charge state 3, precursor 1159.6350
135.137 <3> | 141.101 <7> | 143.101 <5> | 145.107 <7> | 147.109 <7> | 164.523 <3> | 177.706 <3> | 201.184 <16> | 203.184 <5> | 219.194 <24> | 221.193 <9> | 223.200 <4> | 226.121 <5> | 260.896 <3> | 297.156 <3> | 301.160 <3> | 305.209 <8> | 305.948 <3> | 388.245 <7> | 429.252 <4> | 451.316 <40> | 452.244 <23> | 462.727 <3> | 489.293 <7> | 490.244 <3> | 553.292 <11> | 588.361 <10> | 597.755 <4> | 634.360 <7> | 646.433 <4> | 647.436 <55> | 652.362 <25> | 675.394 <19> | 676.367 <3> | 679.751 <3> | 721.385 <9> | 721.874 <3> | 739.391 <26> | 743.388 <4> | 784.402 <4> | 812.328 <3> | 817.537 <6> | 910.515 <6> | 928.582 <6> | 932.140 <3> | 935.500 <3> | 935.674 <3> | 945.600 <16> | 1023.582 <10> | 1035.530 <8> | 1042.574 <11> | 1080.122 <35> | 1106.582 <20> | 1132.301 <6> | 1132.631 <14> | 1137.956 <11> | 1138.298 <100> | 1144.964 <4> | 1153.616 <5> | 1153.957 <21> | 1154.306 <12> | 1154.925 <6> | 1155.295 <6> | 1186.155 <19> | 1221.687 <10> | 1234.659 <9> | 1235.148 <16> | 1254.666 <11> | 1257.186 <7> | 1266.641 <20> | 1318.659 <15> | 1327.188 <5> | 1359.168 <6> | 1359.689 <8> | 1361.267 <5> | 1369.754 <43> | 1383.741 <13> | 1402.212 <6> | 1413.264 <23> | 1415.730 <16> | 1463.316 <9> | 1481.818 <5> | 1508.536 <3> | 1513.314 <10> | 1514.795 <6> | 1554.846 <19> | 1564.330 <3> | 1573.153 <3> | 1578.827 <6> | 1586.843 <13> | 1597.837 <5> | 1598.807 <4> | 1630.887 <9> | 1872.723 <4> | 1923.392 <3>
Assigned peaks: y1+ +K(itraq8) (451.316), y3+ +PV (647.436), y5+ +GL (817.537), y6+ +Q (945.600), y13++ (910.515), y15++ +PE (1023.582), y16++ +L (1080.122), y18++ +PD (1186.155), y19++ +A (1221.687), y20++ +A (1257.186), y22++ +PQ (1369.754), y23++ +S (1413.264), y25++ +TV (1513.314), b1+ +(itraq8)-M(ox) (452.244), b2+ +T (553.292), b3+ +V (652.362), b4+ +S (739.391), b7+ +PQA (1035.530), b8+ +A (1106.582), b10+ +PD (1318.659), b20++ (1266.641), b22++ +QG (1359.168), b23++ +L (1415.730), y6-NH3+ (928.582), b2-CH4SO+ (489.293), b3-CH4SO+ (588.361), b3-H2O+ (634.360), b4-CH4SO+ (675.394), b4-H2O+ (721.385), b8-CH4SO+ (1042.574), prec-CH4SO+++ (1138.298), prec-H2O+++ (1153.616), prec-NH3+++ (1153.957), internal-PQA (297.156), tag ion (305.209)
Likeliest peptide: (itraq8)-M(ox)TVSPQAAPDLPETIRIEFDQGLPVK(itraq8)
Estimated confidence: 0.99
Modifications: an iTRAQ 8-plex tag on the N-terminus, oxidation on M1 and an iTRAQ 8-plex tag on K26 | Chemical formula: C141[13C]14H254N38[15N]2O47S | Backbone bonds with an ion: 15 of 25 | Taxon: Phaeodactylum tricornutum

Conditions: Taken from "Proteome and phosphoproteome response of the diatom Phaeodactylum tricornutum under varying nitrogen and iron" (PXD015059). The sample was prepared from Phaeodactylum tricornutum. Sample details: material: cells. Digestion was done with trypsin. Measured on LTQ Orbitrap Velos.